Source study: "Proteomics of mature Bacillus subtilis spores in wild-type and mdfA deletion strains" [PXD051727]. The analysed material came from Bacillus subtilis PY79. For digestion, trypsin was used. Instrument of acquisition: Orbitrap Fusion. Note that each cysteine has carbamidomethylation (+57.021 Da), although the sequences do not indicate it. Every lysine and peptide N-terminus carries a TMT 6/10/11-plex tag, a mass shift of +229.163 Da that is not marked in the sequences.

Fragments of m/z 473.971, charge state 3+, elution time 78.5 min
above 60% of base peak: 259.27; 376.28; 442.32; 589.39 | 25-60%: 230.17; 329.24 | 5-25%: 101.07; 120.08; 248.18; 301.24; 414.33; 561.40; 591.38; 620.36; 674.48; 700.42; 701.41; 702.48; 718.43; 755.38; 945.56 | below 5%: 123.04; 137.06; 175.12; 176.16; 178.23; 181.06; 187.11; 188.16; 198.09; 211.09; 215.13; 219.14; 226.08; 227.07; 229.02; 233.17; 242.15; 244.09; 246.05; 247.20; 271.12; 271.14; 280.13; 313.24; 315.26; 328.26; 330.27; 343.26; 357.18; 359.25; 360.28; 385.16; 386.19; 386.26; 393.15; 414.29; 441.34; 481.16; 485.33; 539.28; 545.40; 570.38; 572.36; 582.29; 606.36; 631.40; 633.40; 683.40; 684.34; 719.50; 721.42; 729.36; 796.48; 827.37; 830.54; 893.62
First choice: VIFLQDVK - 99%
Mods: only the fixed ones | Calculated mass: 1418.8903 Da | Backbone bonds with an ion: 7 of 7
Fragment annotation:
101.07	Q immonium
120.08	F immonium
230.17	cleaved tag
242.15	internal-LQ
244.09	internal-QD
301.24	a(1)
329.24	b(1)
357.18	internal-LQD
359.25	y(1)-NH3
376.28	y(1)
414.33	a(2)
442.32	b(2)
561.40	a(3)
572.36	y(3)-H2O
589.39	b(3)
674.48	a(4)
700.42	y(4)-H2O
701.41	y(4)-NH3
702.48	b(4)
718.43	y(4)
830.54	b(5)
945.56	b(6)